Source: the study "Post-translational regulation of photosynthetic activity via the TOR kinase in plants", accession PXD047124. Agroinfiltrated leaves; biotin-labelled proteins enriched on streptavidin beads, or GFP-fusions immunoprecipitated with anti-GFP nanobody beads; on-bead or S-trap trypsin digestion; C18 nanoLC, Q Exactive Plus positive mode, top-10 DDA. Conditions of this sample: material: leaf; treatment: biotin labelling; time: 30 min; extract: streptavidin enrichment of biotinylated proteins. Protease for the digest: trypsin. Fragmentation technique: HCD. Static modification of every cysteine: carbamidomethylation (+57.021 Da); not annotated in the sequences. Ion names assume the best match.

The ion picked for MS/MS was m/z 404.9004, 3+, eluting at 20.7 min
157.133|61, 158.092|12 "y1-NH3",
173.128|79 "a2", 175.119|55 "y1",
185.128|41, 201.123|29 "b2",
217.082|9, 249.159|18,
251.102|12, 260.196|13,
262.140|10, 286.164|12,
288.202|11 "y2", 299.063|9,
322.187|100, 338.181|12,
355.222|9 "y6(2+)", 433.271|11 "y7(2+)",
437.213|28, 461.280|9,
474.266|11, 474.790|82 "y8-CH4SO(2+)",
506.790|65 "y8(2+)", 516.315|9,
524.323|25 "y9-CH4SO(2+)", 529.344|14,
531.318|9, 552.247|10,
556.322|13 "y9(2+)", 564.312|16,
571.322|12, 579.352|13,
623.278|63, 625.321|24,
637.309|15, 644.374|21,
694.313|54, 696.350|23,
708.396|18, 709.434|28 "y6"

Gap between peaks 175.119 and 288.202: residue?
The gap amounts to 113.083; the matching residue is leucine or isoleucine (L/I) at residue mass 113.084.

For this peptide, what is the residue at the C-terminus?
Arginine, R.

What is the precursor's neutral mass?
Neutral mass: 1211.679 Da; formula: (m/z − 1.00728) × 3.

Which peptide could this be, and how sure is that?
TVM(+15.99)RPPQVLR [99%]